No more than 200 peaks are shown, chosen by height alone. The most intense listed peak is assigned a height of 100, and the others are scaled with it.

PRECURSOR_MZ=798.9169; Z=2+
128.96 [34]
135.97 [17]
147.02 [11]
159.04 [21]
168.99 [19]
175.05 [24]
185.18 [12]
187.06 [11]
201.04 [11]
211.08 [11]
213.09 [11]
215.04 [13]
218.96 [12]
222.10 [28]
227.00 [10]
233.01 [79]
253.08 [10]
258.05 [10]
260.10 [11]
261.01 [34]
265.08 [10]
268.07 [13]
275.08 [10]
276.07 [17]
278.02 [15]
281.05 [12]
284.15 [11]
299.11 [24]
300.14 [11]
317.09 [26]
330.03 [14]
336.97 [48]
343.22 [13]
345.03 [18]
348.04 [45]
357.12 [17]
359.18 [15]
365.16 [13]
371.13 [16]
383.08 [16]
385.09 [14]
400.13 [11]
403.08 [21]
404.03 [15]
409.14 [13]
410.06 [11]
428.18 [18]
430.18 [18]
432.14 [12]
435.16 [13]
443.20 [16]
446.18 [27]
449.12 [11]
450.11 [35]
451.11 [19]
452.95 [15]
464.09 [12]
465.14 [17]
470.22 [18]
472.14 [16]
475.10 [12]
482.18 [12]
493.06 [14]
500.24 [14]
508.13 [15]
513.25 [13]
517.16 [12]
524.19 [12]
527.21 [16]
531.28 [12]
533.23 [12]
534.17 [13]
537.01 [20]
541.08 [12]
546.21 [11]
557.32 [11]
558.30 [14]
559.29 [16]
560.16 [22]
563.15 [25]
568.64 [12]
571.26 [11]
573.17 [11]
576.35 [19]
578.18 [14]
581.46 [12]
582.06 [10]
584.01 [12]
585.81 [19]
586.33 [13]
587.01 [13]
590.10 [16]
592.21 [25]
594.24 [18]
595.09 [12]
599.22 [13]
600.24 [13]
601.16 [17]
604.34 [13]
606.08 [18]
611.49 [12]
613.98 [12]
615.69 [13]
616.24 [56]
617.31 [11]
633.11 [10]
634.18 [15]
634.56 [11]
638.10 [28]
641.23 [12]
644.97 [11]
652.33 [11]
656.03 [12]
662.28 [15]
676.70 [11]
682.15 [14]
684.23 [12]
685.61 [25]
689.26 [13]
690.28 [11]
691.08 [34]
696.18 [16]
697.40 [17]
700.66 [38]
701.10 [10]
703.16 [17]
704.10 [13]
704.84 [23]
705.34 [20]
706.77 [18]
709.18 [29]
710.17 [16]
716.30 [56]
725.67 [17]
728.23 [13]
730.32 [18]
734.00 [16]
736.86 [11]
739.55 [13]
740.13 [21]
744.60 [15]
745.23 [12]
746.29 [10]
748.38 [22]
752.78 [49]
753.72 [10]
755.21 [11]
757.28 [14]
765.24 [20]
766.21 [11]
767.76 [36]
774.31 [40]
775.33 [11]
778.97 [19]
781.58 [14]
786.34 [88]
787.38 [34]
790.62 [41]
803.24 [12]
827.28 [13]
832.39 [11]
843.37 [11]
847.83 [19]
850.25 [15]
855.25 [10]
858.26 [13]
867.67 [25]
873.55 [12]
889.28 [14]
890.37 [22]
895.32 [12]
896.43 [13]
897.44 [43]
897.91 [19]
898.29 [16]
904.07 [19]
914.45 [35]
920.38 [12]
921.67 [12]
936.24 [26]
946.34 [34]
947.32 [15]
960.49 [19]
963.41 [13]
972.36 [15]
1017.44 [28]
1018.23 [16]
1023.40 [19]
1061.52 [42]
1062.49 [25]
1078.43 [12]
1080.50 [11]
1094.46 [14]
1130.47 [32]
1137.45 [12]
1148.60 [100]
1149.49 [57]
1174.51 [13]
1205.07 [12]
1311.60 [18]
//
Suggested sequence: TSPYSFQGLGIEGLK
Confidence in the match: 99%
Formula: C73H113N17O23
Calculated monoisotopic mass: 1595.8195 Da
Bond coverage: 11 of 14
Source protein: 3-deoxy-D-arabinoheptulosonate-7-phosphate synthase (Tery_4537, Q10W57)
Location: 70-84
Observed mass: 1595.819 Da
Residues the ladder does not order: T1-P3, G8-L9
Ions assigned:
147.02 → y1
260.10 → y2
317.09 → y3
446.18 → y4
559.29 → y5
616.24 → y6
786.34 → y8
914.45 → y9
1061.52 → y10
1148.60 → y11
1311.60 → y12
449.12 → b4
128.96 → y1-18
299.11 → y3-18
268.07 → b3-18
963.41 → b9-18
258.05 → a3
508.13 → a5
135.97 → immonium Y
617.31 → y6 13C
787.38 → y8 13C
1062.49 → y10 13C
1149.49 → y11 13C

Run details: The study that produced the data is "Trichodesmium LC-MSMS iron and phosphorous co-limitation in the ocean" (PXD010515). The material is from Trichodesmium erythraeum IMS101. Recorded for this sample: strain: IMS101. The peptides come from proteins digested with trypsin. These spectra were measured on Orbitrap Fusion. MS2 resolution: low (0.5 m/z tolerance).